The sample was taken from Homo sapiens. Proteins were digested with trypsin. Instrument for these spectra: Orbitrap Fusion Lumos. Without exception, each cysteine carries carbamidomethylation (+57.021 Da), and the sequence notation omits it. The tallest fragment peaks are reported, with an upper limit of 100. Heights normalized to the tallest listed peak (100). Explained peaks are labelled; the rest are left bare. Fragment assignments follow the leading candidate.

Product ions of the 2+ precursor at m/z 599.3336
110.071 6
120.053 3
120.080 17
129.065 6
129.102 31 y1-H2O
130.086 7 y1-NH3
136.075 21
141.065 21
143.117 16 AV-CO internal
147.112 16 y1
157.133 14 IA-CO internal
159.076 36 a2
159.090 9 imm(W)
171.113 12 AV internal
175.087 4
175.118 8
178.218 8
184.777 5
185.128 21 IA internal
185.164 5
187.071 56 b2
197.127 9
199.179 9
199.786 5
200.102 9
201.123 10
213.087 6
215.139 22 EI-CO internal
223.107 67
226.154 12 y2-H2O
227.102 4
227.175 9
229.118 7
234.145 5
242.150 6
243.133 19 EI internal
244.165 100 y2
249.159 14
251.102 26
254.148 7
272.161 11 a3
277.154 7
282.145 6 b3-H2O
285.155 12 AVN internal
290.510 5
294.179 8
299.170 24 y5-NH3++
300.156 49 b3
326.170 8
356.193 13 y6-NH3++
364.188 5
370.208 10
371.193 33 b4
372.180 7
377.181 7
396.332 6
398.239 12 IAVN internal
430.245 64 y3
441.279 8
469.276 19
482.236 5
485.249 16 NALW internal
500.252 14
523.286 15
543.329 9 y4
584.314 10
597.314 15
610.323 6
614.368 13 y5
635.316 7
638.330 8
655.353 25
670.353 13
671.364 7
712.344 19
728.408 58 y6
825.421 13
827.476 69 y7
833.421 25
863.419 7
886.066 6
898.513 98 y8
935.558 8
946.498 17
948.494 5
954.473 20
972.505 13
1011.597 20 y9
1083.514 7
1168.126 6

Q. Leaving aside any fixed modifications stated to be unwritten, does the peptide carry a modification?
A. The answer is no.

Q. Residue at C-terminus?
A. K (lysine).

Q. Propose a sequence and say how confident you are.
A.
- GEIAVNALWPK: very strong

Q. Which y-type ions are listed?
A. y1, y2, y3, y4, y5, y6, y7, y8 and y9.